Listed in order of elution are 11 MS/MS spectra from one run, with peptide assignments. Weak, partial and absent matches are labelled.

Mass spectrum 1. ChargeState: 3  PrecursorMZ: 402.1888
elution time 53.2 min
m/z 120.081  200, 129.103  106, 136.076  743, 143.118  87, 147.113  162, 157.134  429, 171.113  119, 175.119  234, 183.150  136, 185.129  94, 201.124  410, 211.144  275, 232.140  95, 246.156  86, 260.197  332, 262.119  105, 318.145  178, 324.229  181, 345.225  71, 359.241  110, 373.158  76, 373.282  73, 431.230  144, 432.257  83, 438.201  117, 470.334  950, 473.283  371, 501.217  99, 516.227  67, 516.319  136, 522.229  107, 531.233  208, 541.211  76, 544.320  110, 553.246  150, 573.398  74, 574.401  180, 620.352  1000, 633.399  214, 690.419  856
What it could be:
1) VTEYLESIGR with a calcium ion in place of two protons (+37.947 Da); the site is not settled (0.90)
Fragment ions: {"136.076": "immonium Y", "175.119": "y1", "201.124": "b2", "232.140": "y2", "345.225": "y3", "432.257": "y4", "438.201": "y7++", "553.246": "y9++"}

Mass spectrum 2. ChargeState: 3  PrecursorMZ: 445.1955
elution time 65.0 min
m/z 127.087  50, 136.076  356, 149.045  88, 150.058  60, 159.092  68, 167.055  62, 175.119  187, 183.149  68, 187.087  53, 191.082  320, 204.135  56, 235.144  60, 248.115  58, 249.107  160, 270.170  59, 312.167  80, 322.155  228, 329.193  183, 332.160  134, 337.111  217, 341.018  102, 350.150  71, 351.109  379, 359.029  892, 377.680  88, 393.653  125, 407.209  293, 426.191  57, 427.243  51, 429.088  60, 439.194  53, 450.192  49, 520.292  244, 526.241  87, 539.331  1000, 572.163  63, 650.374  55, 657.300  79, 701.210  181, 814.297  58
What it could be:
1) GPESYEIITMR plus a calcium ion in place of two protons (+37.947 Da), site not determined (0.90)
Fragment ions: {"127.087": "a2", "136.076": "immonium Y", "175.119": "y1", "407.209": "y3", "426.191": "y10+++", "439.194": "precursor-H2O+++", "520.292": "y4", "572.163": "b5", "701.210": "b6", "814.297": "b7"}

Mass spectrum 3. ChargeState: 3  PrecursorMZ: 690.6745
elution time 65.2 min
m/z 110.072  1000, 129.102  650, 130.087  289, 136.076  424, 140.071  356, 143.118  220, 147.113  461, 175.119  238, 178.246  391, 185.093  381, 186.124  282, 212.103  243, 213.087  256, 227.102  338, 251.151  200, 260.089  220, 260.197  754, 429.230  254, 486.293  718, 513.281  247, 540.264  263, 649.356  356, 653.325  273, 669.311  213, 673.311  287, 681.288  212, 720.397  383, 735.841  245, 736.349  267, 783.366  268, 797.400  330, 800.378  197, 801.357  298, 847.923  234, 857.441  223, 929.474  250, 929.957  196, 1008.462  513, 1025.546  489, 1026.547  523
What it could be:
1) NVYTHGEMLPAHAYPELK (0.90)
Modified residues: none
Elemental formula: C94H140N24O27S
Mass error: -1.1 ppm
Intensity explained: 55%
Bond coverage: 8 of 17
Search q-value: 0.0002
Fragment ions: {"110.072": "immonium H", "129.102": "y1-H2O", "130.087": "y1-NH3", "136.076": "immonium Y", "147.113": "y1", "186.124": "a2", "227.102": "internal-PE", "260.197": "y2", "429.230": "y7++", "486.293": "y4", "513.281": "y9++", "649.356": "y5", "720.397": "y6", "801.357": "b7", "857.441": "y7", "1025.546": "y9", "1026.547": "y9 M+1"}

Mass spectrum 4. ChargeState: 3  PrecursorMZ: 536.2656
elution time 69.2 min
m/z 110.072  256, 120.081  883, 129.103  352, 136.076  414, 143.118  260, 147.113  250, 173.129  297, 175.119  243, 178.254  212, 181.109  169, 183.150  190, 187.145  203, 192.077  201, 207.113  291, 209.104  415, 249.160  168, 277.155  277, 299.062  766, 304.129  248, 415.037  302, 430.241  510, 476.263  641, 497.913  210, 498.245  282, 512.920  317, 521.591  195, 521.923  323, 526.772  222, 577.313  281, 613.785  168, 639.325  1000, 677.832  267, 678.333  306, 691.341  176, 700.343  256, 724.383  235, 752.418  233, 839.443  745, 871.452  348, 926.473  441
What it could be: no reliable match

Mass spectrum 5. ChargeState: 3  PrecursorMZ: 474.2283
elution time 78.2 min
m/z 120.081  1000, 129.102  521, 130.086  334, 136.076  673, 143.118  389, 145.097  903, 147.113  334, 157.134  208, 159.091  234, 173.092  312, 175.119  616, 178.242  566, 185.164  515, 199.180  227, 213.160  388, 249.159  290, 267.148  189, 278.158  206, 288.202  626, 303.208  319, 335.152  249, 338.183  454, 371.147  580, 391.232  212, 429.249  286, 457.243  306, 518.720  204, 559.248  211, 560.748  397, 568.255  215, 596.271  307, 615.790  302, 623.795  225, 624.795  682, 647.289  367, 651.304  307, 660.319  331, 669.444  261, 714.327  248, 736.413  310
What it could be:
1) TALVDTVYEPFK + a calcium ion in place of two protons (+37.947 Da) (site open) (0.90)
Fragment ions: {"120.081": "immonium F", "129.102": "y1-H2O", "130.086": "y1-NH3", "136.076": "immonium Y", "145.097": "a2", "147.113": "y1", "173.092": "b2", "391.232": "y3", "518.720": "y8++", "559.248": "y9-H2O++", "568.255": "y9++", "615.790": "y10-H2O++", "624.795": "y10++", "651.304": "y11-H2O++", "660.319": "y11++"}

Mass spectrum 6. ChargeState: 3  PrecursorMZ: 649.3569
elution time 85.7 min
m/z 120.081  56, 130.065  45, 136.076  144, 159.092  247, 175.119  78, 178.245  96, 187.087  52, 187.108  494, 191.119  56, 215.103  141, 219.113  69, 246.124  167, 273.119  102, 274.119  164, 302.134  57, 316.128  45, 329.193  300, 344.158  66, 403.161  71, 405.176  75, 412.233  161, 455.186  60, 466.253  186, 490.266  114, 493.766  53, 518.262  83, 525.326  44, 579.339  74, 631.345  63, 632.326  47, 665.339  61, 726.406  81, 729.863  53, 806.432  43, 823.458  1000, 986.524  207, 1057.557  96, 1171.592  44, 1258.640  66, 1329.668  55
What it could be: none found

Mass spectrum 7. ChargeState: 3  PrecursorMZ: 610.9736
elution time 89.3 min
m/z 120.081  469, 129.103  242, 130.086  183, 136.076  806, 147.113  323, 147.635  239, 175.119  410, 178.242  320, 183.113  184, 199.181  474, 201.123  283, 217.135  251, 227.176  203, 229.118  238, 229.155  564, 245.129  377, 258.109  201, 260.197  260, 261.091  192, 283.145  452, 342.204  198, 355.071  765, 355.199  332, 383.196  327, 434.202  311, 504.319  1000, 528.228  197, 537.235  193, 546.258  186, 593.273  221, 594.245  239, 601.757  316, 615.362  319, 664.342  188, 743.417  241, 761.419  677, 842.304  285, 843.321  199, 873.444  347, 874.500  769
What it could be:
1) FYQENC[Carbamidomethyl]LLEQPFIK at M+2 (0.90)
Modified residues: carbamidomethylation on C6
Elemental formula: C85H125N19O24S
Intensity explained: 50%
Bond coverage: 5 of 13
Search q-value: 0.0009
Fragment ions: {"120.081": "immonium F", "129.103": "y1-H2O", "130.086": "y1-NH3", "136.076": "immonium Y", "147.113": "y1", "199.181": "internal-LL-CO", "217.135": "internal-PF-CO", "227.176": "internal-LL", "245.129": "internal-PF", "258.109": "internal-QE", "260.197": "y2", "283.145": "a2", "504.319": "y4", "743.417": "y6-H2O", "761.419": "y6", "874.500": "y7"}

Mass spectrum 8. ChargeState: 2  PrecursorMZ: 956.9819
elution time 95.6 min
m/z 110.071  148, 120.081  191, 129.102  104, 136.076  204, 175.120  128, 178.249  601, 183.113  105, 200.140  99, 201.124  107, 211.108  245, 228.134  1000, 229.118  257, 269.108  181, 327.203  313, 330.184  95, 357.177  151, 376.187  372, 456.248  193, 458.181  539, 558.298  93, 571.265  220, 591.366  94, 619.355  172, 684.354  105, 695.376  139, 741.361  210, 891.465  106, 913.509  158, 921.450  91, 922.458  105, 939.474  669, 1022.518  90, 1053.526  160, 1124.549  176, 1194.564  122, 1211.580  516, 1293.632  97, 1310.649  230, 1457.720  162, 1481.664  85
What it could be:
1) VQVEFVSANPTGLLHMGN (0.99)
Modified residues: none
Elemental formula: C84H133N23O26S
Mass error: -1.1 ppm
Intensity explained: 77%
Bond coverage: 12 of 17
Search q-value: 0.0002
Fragment ions: {"110.071": "immonium H", "120.081": "immonium F", "200.140": "a2", "201.124": "internal-VE-CO", "211.108": "b2-NH3", "228.134": "b2", "229.118": "internal-VE", "269.108": "internal-HM", "327.203": "b3", "357.177": "internal-QVE", "376.187": "internal-VEF", "456.248": "b4", "458.181": "y4", "571.265": "y5", "619.355": "internal-PTGLLH", "684.354": "y6", "741.361": "y7", "921.450": "y9-H2O", "922.458": "y9-NH3", "939.474": "y9", "1053.526": "y10", "1124.549": "y11", "1194.564": "y12-NH3", "1211.580": "y12", "1293.632": "y13-NH3", "1310.649": "y13", "1457.720": "y14"}

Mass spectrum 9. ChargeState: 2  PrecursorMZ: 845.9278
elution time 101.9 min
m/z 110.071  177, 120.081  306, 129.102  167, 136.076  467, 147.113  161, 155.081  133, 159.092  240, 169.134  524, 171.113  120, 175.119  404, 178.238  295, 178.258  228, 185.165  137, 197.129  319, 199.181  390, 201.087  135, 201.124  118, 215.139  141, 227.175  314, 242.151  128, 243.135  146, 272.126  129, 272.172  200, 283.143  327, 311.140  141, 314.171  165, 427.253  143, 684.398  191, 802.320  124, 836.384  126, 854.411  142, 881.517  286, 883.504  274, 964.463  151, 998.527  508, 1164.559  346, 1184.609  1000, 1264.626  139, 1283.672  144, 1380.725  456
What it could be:
1) YFPVWN[Deamidated]AQGELLPR (0.90)
Modified residues: deamidation on N6
Elemental formula: C81H115N19O21
Mass error: -6.2 ppm
Intensity explained: 65%
Bond coverage: 8 of 13
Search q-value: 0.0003
Fragment ions: {"120.081": "immonium F", "136.076": "immonium Y", "159.092": "immonium W", "169.134": "internal-PV-CO", "175.119": "y1", "197.129": "internal-PV", "199.181": "internal-LL-CO", "215.139": "internal-EL-CO", "227.175": "internal-LL", "243.135": "internal-EL", "272.172": "y2", "283.143": "a2", "311.140": "b2", "684.398": "y6", "883.504": "y8", "998.527": "y9", "1184.609": "y10", "1283.672": "y11", "1380.725": "y12"}

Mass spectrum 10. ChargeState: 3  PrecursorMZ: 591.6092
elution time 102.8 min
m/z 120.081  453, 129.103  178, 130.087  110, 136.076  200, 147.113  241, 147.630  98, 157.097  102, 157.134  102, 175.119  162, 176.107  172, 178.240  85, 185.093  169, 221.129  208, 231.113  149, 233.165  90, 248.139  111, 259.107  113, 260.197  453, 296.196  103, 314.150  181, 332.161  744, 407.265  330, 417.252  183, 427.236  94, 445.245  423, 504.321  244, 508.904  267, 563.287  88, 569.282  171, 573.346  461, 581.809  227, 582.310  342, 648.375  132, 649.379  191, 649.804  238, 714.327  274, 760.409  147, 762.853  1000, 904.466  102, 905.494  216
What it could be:
1) FTPEDLTALEAEMQR and a sodium ion in place of a proton (+21.982 Da), position not fixed by the fragments (0.35)
Fragment ions: {"120.081": "immonium F", "175.119": "y1", "221.129": "a2", "231.113": "b2-H2O", "508.904": "y13+++", "649.804": "y11++", "714.327": "y12++", "762.853": "y13++"}

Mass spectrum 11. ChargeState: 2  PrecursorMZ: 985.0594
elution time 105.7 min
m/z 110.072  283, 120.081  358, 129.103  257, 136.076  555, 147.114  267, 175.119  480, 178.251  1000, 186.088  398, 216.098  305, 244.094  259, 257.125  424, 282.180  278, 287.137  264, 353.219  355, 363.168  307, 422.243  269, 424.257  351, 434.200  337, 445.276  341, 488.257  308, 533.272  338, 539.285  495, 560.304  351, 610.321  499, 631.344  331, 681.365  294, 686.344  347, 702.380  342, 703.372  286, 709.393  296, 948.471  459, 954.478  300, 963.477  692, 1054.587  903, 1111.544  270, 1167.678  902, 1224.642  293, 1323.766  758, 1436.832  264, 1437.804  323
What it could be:
1) VATNFLGVIAPALAADAVQK (0.99)
Modified residues: none
Elemental formula: C90H149N23O26
Mass error: -0.1 ppm
Intensity explained: 52%
Bond coverage: 10 of 19
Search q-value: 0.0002
Fragment ions: {"120.081": "immonium F", "129.103": "y1-H2O", "147.114": "y1", "282.180": "internal-IAP", "287.137": "internal-ATN", "353.219": "internal-IAPA", "363.168": "internal-TNF", "424.257": "internal-PALAA", "434.200": "internal-ATNF", "445.276": "y4", "533.272": "b5", "539.285": "internal-PALAAD", "560.304": "y5", "631.344": "y6", "686.344": "b7-NH3", "702.380": "y7", "703.372": "b7", "1054.587": "y11", "1167.678": "y12", "1323.766": "y14", "1436.832": "y15"}

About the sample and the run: The sample was sourced from Moorella thermoacetica ATCC 39073. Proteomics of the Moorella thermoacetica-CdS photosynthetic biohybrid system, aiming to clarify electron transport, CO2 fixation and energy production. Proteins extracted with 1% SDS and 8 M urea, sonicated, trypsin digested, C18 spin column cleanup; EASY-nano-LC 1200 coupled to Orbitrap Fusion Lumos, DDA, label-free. Sample conditions: strain: ATCC 39073. Proteolysis was carried out with trypsin. Mass spectrometer: Orbitrap Fusion Lumos. Fragmentation method: HCD.